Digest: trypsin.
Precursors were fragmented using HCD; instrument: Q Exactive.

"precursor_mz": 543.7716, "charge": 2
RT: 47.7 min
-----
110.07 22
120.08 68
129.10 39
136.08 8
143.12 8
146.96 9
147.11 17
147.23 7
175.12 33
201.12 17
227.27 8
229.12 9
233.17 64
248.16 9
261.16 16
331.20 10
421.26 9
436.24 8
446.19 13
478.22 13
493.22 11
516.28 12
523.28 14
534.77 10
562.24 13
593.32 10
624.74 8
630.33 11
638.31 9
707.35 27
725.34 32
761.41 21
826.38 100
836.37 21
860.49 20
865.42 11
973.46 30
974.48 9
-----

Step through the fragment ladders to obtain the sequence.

Precursor (2+) at m/z 543.7716: neutral mass 1085.529 Da.

y series from the C-terminal end, starting value H2O + H+ (19.018):
y1 147.11: +128.09 = K
y2 248.16: +101.05 = T
y4 436.24: +188.08 = a gap consistent with G + M, or S + T
y5 523.28: +87.04 = S
y6 638.31: +115.03 = D
y7 725.34: +87.03 = S
y8 826.38: +101.04 = T
y9 973.46: +147.08 = F
MH+ minus the last y ion: 113.08 = L/I

Reading, N- to C-terminus: LFTSDS[188.08]TK (unresolved stretches are given as masses). L is written for L/I.

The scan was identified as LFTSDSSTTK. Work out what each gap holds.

ST weighs 188.080, for the gap of 188.08.
The peptide's calculated mass is 1085.524 Da.

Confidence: 99%
Identified fragments:
826.38 y8
120.08 imm(F)
233.17 a2
129.10 y1-H2O
725.34 y7
973.46 y9
147.11 y1
261.16 b2
523.28 y5
534.77 prec-H2O 2+
331.20 y3-H2O
248.16 y2
638.31 y6
436.24 y4